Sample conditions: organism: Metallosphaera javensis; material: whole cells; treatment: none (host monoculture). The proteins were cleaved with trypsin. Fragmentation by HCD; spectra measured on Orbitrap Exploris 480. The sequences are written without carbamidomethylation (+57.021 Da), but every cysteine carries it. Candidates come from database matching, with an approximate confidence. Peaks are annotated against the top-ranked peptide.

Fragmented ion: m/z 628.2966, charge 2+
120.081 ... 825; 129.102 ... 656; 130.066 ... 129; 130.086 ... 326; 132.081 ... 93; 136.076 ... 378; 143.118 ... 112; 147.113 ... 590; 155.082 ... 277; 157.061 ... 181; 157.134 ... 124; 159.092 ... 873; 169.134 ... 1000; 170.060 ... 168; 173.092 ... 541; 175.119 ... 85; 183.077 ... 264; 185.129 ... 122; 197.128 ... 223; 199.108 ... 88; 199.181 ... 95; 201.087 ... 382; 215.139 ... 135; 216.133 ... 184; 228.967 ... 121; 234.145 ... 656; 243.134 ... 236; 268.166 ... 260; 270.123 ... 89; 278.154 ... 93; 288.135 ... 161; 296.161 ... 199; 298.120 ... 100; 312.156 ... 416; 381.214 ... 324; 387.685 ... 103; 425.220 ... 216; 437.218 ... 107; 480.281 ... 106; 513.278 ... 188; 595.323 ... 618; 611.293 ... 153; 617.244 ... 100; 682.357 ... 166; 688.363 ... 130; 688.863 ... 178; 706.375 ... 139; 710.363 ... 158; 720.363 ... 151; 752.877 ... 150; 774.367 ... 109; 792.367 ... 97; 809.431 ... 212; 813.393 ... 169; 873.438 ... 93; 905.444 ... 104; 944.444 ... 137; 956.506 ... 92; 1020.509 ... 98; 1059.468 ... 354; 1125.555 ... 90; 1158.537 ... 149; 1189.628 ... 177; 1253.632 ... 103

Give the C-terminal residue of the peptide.
Lysine (K)

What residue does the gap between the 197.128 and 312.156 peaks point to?
That is a gap of 115.028, so it matches aspartate (D) (residue mass 115.027).

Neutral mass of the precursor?
By the relation M = (m/z − 1.00728) × 2, M is 1254.579 Da.

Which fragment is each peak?
147.113 [y1], 278.154 [y2], 425.220 [y3], 682.357 [y6], 813.393 [y7], 944.444 [y8], 1059.468 [y9], 1158.537 [y10], 197.128 [b2], 312.156 [b3], 129.102 [y1-H2O], 130.086 [y1-NH3], 169.134 [a2], 120.081 [immonium F]

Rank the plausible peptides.
PVDMMASVFMK
Posterior probability: 99%
Alternative assignments: n/a

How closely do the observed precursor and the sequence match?
Against the calculated m/z of 628.2978, the error is -1.9 ppm.

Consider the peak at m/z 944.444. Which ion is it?
m/z 944.444 is due to y8, that is, the last 8 residues (MMASVFMK), charge 1+.

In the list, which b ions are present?
b2 and b3.